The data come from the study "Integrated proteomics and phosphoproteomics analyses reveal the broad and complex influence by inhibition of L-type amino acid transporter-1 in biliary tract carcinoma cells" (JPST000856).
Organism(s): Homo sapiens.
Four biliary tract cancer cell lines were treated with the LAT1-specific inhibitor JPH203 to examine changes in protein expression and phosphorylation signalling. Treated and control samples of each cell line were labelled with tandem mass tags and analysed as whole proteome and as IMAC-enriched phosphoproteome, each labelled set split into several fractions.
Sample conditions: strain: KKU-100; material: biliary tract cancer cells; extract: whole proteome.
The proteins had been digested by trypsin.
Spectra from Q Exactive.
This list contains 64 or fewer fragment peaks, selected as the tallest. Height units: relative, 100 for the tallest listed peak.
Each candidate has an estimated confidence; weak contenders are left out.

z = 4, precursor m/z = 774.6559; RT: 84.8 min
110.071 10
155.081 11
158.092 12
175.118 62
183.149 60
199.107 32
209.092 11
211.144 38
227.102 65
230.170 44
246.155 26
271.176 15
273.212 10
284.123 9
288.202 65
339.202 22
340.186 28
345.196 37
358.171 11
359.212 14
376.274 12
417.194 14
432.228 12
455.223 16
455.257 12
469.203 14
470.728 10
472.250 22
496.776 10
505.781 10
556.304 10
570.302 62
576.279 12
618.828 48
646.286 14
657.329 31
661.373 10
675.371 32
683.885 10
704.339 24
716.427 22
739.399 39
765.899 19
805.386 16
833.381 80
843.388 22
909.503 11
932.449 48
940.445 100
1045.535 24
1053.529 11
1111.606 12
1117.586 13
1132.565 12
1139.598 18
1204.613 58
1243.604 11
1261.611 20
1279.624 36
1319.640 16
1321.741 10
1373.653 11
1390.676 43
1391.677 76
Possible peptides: {"[TMT6plex]-ERGHTVTEPIQPLEPELPGEGQPEAR": 0.99}
Formula: C131[13C]4H216N37[15N]O45
Explained intensity: 58%
Bond coverage: 15 of 25
Organism: Homo sapiens
Observed mass: 3094.594 Da
Order taken from the database: R2-V6, P12-E14, P15-E16, G19-E20, G21-Q22, P23-E24
Marked peaks:
  110.071 Imm-H
  155.081 internal PG
  158.092 y1-NH3+
  175.118 y1+
  183.149 internal PI-CO
  199.107 internal EP-CO
  209.092 internal EP-H2O
  211.144 internal PI
  227.102 internal EP
  230.170 intact tag
  246.155 y2+
  284.123 internal PGE
  339.202 internal PIQ
  340.186 internal EPI
  358.171 y3-NH3+
  359.212 b1+
  455.223 y4-NH3+
  455.257 b6++
  469.203 internal PGEGQ
  470.728 y9++
  472.250 y4+
  496.776 b7-H2O++
  505.781 b7++
  570.302 b8++
  618.828 b9++
  657.329 y6+
  675.371 b10++
  739.399 b11++
  843.388 y8+
  909.503 b6+
  940.445 y9+
  1053.529 y10+
  1111.606 a8+
  1139.598 b8+
  1261.611 y12-H2O+
  1279.624 y12+